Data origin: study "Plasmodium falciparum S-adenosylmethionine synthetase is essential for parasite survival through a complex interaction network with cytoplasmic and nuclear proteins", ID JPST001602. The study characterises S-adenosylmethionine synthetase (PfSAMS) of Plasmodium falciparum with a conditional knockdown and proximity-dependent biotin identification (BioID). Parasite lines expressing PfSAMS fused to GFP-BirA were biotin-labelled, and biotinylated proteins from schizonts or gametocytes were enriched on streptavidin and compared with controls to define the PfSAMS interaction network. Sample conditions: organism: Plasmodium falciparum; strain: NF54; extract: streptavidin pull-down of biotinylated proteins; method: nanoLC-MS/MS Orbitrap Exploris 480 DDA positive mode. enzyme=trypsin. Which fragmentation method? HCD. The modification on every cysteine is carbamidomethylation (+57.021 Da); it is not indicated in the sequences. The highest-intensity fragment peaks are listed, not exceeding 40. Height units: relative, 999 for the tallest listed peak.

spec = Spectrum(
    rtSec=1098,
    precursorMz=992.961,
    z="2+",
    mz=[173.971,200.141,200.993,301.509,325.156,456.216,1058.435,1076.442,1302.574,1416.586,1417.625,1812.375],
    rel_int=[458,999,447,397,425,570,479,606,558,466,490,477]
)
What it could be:
* NINNINNINNNNDNNEK, probability 60%
Precursor neutral mass: 1983.907 Da
Interpreted peaks:
200.141 a2
325.156 b3-NH3
456.216 b4
1302.574 y11
1416.586 y12